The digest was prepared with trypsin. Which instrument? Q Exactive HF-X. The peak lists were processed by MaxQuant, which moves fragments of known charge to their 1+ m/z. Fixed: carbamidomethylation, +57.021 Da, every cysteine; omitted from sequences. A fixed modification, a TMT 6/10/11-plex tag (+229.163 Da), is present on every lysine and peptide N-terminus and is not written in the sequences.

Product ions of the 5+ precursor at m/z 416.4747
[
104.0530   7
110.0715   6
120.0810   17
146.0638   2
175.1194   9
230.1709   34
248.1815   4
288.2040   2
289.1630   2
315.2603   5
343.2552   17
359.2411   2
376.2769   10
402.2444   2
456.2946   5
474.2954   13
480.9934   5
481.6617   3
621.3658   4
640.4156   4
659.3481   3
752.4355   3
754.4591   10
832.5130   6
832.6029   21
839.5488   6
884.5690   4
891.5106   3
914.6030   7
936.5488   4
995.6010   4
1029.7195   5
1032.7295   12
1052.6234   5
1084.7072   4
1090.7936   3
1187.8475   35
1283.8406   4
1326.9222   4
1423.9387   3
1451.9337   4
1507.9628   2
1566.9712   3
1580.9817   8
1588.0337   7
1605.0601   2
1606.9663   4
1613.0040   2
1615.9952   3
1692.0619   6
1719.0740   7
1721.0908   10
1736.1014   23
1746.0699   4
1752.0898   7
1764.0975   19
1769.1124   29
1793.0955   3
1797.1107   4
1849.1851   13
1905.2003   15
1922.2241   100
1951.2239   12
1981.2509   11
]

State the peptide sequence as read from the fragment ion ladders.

Precursor record: m/z 416.4747 | charge 5+ | neutral mass 2077.337 Da.

The y ions, taken from the C-terminus, build up from water plus a proton (19.018):
y1 376.2769: +357.2591 = K(+229.16)
y3 1090.7936: +714.5167 = possibly K(+229.16) + K(+229.16)
y4 1187.8475: +97.0539 = P
y ion 1605.0601: +417.2126 = an unassigned stretch
y ion 1736.1014: +131.0413 = M
Remainder from the last y ion to MH+: 342.24 = L/I with the terminal +229.16

b ladder, read from the N-terminal end, beginning with a proton (1.007):
b1 343.2552: +342.2479 = L/I with the terminal +229.16
b2 474.2954: +131.0402 = M
b3 621.3658: +147.0704 = F
b5 891.5106: +270.1448 = a gap that could be N + R

Combined: LMF<gap 270.1448>P<gap 714.5167>K. These steps give only the mass of each gap. I and L are not distinguished.

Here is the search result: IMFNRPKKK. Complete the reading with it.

270.1448 Da is NR, whose residues add up to 270.144.
714.5167 Da is K[TMT6plex]K[TMT6plex], whose residues add up to 714.516.
Calculated mass 2077.337 Da; observed 2077.337 Da.

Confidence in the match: 0.99
Peak assignments: [(376.28, "y1"), (1090.79, "y3"), (1187.85, "y4"), (1605.06, "y7"), (1736.10, "y8"), (343.26, "b1"), (474.30, "b2"), (621.37, "b3"), (891.51, "b5"), (1326.92, "y5-NH3"), (1588.03, "y7-NH3"), (1719.07, "y8-NH3"), (315.26, "a1"), (104.05, "immonium M"), (120.08, "immonium F"), (230.17, "cleaved tag")]